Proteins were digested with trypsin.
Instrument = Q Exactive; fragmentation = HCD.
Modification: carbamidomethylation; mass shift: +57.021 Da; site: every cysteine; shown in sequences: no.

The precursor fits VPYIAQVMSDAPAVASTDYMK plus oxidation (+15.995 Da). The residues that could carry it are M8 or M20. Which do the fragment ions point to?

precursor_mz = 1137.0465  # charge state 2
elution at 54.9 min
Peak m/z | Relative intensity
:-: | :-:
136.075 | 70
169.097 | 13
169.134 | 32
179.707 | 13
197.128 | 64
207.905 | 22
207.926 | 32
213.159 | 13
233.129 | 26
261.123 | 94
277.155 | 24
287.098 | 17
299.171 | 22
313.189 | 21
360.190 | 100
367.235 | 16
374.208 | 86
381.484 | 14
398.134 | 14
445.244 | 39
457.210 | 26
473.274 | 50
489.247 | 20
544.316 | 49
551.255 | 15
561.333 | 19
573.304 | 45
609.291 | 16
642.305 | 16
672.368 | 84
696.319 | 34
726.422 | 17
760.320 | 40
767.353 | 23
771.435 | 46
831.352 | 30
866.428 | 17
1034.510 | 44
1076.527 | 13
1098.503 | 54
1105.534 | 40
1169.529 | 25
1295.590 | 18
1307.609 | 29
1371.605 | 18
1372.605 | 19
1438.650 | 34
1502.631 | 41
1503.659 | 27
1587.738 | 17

M20 is the modified position, so the peptide reads VPYIAQVMSDAPAVASTDYM[Oxidation]K. y6 at 760.320, y7 at 831.352 and y10 at 1098.503 can be explained by M20 but not by M8.

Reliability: 99%
Fragment annotation:
m/z 360.190: b3
m/z 261.123: PY internal
m/z 374.208: PYI internal
m/z 672.368: b6
m/z 136.075: imm(Y)
m/z 197.128: b2
m/z 1098.503: y10
m/z 473.274: b4
m/z 544.316: b5
m/z 771.435: b7
m/z 573.304: PYIAQ internal
m/z 1034.510: y10-CH4SO
m/z 1502.631: y14
m/z 760.320: y6
m/z 445.244: PYIA internal
m/z 696.319: y6-CH4SO
m/z 1438.650: y14-CH4SO
m/z 169.134: a2
m/z 831.352: y7
m/z 1307.609: y13-CH4SO
m/z 457.210: y3
m/z 233.129: PY-CO internal
m/z 277.155: YI internal
m/z 767.353: y7-CH4SO
m/z 299.171: AQV internal
m/z 1372.605: y13 13C
m/z 1371.605: y13
m/z 169.097: AP internal